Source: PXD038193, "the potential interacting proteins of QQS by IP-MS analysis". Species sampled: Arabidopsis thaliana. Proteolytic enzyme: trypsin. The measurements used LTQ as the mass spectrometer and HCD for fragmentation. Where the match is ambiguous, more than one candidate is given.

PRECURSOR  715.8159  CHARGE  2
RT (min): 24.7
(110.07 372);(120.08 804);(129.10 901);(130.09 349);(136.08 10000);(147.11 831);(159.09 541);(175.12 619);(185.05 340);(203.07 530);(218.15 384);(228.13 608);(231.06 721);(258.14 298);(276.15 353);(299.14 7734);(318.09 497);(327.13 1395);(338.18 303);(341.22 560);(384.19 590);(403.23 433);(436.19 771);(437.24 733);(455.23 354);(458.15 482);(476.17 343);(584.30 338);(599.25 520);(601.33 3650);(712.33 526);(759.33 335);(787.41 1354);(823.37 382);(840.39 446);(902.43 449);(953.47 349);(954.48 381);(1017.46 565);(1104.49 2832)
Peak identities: 147.11 (y1 +K) | 218.15 (y2 +A) | 403.23 (y4 +NA) | 601.33 (y6 +PT) | 787.41 (y7 +W) | 902.43 (y8 +D) | 1017.46 (y9 +D) | 1104.49 (y10 +S) | 327.13 (b2 +YY) | 129.10 (y1-H2O) | 130.09 (y1-NH3) | 584.30 (y6-NH3) | 299.14 (a2) | 185.05 (int(SD-H2O)) | 203.07 (int(SD)) | 231.06 (int(DD)) | 318.09 (int(SDD)) | 384.19 (int(PTNA)) | 455.23 (int(PTNAA)) | 136.08 (Imm-Y) | 159.09 (Imm-W)
Putative peptide: YYSDDWPTNAAK, probability 0.99
Precursor mass error: +1.6 ppm
Explained intensity: 79%
Bonds covered: 8 of 11